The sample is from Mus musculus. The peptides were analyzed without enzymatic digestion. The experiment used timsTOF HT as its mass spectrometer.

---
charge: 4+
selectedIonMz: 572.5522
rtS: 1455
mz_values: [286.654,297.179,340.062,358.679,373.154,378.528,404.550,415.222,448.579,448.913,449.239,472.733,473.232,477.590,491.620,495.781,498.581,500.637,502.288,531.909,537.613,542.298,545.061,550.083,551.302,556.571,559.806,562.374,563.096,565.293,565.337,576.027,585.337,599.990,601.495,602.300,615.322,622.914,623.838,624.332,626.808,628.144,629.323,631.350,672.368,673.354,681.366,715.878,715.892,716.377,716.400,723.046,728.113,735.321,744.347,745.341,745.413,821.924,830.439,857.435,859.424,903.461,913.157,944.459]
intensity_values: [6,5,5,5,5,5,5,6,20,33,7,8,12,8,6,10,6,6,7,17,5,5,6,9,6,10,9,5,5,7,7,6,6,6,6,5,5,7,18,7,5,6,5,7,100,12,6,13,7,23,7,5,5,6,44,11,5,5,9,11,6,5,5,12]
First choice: MRGQVGDLSPQQQEALARFR
Confidence: probable, 90%
Mods: none; Molecular formula: C96H159N33O30S; Theoretical neutral mass: 2286.1651 Da; Share of listed intensity explained: 45%; Backbone bonds with an ion: 9 of 19; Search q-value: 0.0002; Protein match: SEC14-like protein 4 (Sec14l4, Q8R0F9); Organism: Mus musculus; Measured neutral mass: 2286.180 Da; Residues the ladder does not order: M1-Q4, Q13-R20
Peak annotations:
* 495.781 = y8++
* 559.806 = y9++
* 623.838 = y10++
* 672.368 = y11++
* 448.579 = y11+++
* 715.878 = y12++
* 477.590 = y12+++
* 473.232 = b4
* 286.654 = b5++
* 629.323 = b6
* 744.347 = b7
* 857.435 = b8
* 944.459 = b9
* 472.733 = b9++
* 551.302 = y9-NH3++
* 615.322 = y10-NH3++